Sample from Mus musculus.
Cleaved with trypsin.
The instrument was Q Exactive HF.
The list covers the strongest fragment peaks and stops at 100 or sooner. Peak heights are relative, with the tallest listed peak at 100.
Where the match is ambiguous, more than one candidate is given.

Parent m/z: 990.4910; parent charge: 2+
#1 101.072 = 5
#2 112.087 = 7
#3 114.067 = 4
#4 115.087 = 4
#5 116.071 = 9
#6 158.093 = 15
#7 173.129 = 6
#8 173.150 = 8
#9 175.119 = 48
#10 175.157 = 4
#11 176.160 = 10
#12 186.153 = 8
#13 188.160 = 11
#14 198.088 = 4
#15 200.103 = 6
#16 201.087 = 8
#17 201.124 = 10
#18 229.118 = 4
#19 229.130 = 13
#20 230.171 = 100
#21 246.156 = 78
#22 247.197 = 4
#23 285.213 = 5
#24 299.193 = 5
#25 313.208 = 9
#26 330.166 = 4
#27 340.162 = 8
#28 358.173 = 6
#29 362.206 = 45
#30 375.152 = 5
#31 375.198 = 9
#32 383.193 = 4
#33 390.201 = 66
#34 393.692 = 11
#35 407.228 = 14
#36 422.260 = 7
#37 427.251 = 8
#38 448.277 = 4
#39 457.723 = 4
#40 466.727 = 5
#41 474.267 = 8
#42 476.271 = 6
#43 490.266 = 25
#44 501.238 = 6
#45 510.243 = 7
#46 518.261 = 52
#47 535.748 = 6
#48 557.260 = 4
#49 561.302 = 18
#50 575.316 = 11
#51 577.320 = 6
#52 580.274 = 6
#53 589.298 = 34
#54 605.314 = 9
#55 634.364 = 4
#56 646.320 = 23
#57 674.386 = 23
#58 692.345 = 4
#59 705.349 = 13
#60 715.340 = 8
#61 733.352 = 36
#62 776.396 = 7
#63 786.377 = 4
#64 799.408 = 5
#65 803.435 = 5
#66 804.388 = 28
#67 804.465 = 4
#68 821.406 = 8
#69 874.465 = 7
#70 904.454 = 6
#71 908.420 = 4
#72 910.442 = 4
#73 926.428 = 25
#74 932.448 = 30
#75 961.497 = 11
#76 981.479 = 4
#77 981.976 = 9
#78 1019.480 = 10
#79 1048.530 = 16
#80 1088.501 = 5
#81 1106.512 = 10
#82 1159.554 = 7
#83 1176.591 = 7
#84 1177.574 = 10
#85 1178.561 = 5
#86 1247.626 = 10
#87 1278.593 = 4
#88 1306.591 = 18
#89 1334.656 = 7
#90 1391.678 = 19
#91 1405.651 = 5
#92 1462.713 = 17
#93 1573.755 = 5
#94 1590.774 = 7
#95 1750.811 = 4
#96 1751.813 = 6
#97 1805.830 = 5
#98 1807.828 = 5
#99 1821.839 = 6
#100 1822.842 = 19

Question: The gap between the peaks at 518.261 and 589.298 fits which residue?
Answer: Subtraction gives 71.037, which matches the residue mass of alanine (A) (71.037).

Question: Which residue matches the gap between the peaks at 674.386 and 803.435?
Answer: The residue matching the gap of 129.049 is glutamate (E), residue mass 129.043.

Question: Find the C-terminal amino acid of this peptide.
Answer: Arginine, written R.

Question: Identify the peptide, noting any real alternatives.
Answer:
1. (tmt)-C(cam)QAGSAQSSAEVTVEAR, probability 99%

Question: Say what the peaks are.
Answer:
ion	m/z
tag ion	230.17
y2	246.16
b1	390.20
b2	518.26
y1	175.12
a1	362.21
b5	733.35
b3	589.30
b7	932.45
b6	804.39
a2	490.27
b4	646.32
y6	674.39
y14	1391.68
a3	561.30
b11	1306.59
y15	1462.71
y10	1048.53
y1-NH3	158.09
y2-NH3	229.13
y9	961.50
y5	575.32
VT internal	201.12
b8	1019.48
b9	1106.51
y12	1247.63
y3	375.20
parent-NH3^2	981.98
AE internal	201.09
y4	474.27
b5-H2O	715.34
y8	874.47
y11	1176.59
y16	1590.77
y13	1334.66
imm R-NH3	112.09
a6	776.40
QA internal	200.10
b2-NH3	501.24
y3-NH3	358.17
VT-CO internal	173.13
a7	904.45
b9-H2O	1088.50
SSAE internal	375.15
imm Q	101.07
b12	1405.65
y7	803.44
y16-NH3	1573.76
EVT internal	330.17
b6-H2O	786.38
EV internal	229.12
parent-H2O^2	981.48
a11	1278.59